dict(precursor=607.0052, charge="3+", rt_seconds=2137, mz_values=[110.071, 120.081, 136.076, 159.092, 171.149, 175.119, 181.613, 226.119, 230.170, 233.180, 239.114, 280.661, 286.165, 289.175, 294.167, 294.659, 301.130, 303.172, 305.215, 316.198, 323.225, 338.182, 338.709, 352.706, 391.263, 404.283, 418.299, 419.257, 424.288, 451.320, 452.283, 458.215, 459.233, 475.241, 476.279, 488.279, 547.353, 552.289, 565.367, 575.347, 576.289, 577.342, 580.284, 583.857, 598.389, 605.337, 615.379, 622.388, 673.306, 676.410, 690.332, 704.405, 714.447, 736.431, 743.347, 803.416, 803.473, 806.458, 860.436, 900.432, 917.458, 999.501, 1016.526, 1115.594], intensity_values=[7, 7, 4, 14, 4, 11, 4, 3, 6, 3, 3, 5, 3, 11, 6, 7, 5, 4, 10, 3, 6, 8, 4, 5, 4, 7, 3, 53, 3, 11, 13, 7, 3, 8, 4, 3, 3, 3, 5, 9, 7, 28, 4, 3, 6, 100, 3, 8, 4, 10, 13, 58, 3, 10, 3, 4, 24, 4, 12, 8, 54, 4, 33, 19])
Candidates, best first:
#1 (+304.21)-NWVVVGGLNTHYR, probability 99%
Formula: C77[13C]7H128N22[15N]2O21 | Calculated mass: 1817.9861 Da | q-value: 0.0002 | Organism: Homo sapiens
Ions assigned: y1 +R at 175.119, y2 +Y at 338.182, y3 +H at 475.241, y4 +T at 576.289, y5 +N at 690.332, y6 +L at 803.416, y7 +G at 860.436, y8 +G at 917.458, y8++ at 459.233, y9 +V at 1016.526, y10 +V at 1115.594, b1 +(+304.21)-N at 419.257, b2 +W at 605.337, b3 +V at 704.405, b4 +V at 803.473, y3-NH3 at 458.215, y5-NH3 at 673.306, y8-NH3 at 900.432, y9-NH3 at 999.501, a1 at 391.263, a2 at 577.342, a3 at 676.410, internal TH at 239.114, internal HY at 301.130, Imm-H at 110.071, Imm-Y at 136.076, Imm-W at 159.092, whole tag at 305.215

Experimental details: The sample was sourced from Homo sapiens. Sample conditions: material: Merkel cell carcinoma cells. enzyme=trypsin. The measurements used Orbitrap Eclipse as the mass spectrometer and HCD for fragmentation.